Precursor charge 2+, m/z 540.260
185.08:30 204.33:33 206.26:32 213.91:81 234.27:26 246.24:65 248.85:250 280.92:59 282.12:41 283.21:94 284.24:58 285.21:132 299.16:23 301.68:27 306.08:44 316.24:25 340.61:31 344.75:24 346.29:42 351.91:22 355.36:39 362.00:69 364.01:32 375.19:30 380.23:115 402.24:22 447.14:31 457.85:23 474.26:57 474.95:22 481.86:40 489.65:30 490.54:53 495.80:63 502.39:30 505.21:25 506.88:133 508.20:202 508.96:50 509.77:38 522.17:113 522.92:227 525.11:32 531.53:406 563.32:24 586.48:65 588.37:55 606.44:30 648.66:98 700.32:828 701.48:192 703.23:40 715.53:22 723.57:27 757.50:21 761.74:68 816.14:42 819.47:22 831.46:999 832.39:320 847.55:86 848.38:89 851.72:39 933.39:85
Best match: TM(+15.99)MPEEVVK, very likely, 95%
Mods: oxidation on M2
Calculated monoisotopic mass: 1078.5039 Da
Share of listed intensity explained: 56%
Observed mass: 1078.505 Da
Residues the ladder does not order: T1-M2, P4-E5, E6-V7
Assigned peaks: y2 at 246.24; b2 at 248.85; b3-H2O at 362.00; b3 at 380.23; y4 at 474.26; parent-H2O^2 at 531.53; b5-H2O at 588.37; y6 at 700.32; y6 M+1 at 701.48; y7 at 831.46; y7 M+1 at 832.39; b8 at 933.39

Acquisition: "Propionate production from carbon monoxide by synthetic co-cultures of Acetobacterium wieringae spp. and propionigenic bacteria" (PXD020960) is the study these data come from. Organisms in this study: Acetobacterium wieringae and Anaerotignum neopropionicum DSM 3847. Recorded for this sample: strain: Acetobacterium wieringae strain JM + Anaerotignum neopropionicum DSM 3847; material: cell pellet; treatment: carbon monoxide with 20 mM acetate; medium: basal medium with 1 mM formate, 0.1 g/L yeast extract, 20 mM acetate, CO/N2/CO2 (50:30:20) headspace; time: day 15; extract: SDS lysate, in-gel trypsin digest; fraction: gel slice 4. The proteins had been digested by trypsin. Measured on LTQ Orbitrap (CID). Expect fragment mass errors of up to 0.5 m/z.